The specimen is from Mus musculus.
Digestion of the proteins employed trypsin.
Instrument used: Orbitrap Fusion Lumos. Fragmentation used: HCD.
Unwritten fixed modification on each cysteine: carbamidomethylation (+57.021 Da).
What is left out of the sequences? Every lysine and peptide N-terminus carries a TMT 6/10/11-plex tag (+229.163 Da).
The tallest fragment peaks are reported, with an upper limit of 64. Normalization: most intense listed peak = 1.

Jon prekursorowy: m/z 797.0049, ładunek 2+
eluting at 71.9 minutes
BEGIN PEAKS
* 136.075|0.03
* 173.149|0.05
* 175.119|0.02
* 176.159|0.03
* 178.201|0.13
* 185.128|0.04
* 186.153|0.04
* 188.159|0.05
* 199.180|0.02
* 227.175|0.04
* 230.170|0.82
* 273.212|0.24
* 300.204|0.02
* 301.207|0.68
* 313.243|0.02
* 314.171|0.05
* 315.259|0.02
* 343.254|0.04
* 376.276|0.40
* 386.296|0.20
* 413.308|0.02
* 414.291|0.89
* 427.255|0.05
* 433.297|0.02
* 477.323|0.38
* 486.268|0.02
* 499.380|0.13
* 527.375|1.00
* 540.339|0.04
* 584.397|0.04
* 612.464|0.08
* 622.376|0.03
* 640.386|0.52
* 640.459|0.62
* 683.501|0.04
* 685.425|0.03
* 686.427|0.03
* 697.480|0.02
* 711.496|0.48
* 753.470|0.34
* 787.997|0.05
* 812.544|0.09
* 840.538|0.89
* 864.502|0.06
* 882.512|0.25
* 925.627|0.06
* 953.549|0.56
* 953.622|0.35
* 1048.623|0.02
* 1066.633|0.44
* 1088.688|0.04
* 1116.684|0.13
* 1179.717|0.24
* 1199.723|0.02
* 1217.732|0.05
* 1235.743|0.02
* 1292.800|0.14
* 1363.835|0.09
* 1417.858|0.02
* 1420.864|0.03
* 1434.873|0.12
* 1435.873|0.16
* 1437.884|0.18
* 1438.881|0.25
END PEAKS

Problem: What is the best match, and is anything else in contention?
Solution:
1. ALLLAEIYTK [almost certain, 99%]

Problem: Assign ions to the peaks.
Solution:
mz,ion
136.075,immonium Y
185.128,LA internal
199.180,LL-CO internal
227.175,LL internal
230.170,whole tag
273.212,a1
301.207,b1
314.171,LAE internal
376.276,y1
386.296,a2
414.291,b2
427.255,LLAE internal
477.323,y2
499.380,a3
527.375,b3
612.464,a4
622.376,y3-H2O
640.386,y3
640.459,b4
683.501,a5
711.496,b5
753.470,y4
787.997,p-H2O(2+)
812.544,a6
840.538,b6
864.502,y5-H2O
882.512,y5
925.627,a7
953.549,y6
953.622,b7
1048.623,y7-H2O
1066.633,y7
1088.688,a8
1116.684,b8
1179.717,y8
1199.723,b9-H2O
1217.732,b9
1292.800,y9